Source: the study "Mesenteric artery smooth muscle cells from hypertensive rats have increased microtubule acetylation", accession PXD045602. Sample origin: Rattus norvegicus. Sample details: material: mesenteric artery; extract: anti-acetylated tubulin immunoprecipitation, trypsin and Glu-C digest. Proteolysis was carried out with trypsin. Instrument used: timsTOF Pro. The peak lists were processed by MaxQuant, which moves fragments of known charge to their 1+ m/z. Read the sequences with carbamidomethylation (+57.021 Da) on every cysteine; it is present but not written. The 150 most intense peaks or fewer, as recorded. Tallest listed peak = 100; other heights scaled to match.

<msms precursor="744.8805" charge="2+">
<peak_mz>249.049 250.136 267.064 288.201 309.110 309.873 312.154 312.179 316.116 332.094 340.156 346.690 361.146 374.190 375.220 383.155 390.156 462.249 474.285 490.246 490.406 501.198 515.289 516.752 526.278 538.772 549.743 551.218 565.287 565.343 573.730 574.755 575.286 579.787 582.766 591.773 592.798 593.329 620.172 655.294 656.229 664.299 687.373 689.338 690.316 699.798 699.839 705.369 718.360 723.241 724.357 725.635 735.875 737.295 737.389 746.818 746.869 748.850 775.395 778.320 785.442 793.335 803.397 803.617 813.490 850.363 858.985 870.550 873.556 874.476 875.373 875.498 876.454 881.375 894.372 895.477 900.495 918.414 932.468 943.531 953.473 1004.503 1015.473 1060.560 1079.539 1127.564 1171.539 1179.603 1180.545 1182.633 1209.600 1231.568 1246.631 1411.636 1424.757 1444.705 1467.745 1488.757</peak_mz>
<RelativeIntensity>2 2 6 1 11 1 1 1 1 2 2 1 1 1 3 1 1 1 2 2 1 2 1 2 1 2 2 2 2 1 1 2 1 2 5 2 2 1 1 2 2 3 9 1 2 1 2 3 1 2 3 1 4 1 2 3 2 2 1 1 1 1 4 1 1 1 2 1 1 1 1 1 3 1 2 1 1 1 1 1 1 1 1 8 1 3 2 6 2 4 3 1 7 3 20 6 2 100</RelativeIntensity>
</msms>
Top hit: IEGEM(ox)KVPDVDIK (confidence 90%)
Modified residues: oxidation on M5
Theoretical neutral mass: 1487.7541 Da
Precursor neutral mass: 1487.746 Da
Residues the ladder does not order: I1-E2, G3-E4, M5-K6, P8-D9, D11-K13
Fragment matches:
375.220  y3
474.285  y4
735.875  prec-H2O^2
775.395  a7
785.442  y7
803.397  b7
1015.473  b9
1060.560  y9
1182.633  y11-CH4SO
1246.631  y11
1488.757  prec